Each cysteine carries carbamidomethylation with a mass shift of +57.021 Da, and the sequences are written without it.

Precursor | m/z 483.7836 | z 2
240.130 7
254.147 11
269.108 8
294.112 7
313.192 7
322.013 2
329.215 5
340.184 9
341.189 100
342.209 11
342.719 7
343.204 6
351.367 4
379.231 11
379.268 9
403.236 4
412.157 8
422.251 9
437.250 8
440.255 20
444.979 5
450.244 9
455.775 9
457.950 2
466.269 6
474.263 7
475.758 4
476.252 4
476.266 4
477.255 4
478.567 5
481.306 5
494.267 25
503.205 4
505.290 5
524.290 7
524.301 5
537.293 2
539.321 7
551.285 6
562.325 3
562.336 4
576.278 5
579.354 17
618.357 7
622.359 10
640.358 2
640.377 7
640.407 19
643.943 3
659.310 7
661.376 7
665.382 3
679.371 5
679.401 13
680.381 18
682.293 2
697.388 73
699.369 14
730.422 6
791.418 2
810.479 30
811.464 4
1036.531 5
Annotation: y3 at 341.189, y4 at 440.255, y5 at 539.321, y6 at 640.377, y7 at 697.388, y8 at 810.479, y6-H2O at 622.359, y7-H2O at 679.371
Candidate peptides:
#1 GVLGTVVHGK [99%]
Modified residues: none
Molecular formula: C43H75N13O12
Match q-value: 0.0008
Termini: one end was not made by the enzyme
Stretches of unproven order: G1-V2, H8-K10

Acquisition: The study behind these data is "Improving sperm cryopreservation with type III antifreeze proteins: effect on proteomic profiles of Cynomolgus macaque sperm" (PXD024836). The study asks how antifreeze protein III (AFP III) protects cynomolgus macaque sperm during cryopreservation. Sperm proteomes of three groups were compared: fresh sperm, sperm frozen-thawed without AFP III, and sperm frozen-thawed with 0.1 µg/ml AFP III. Sample conditions: organism: Macaca fascicularis; material: sperm. Digestion: trypsin. The instrument in this experiment was timsTOF Pro.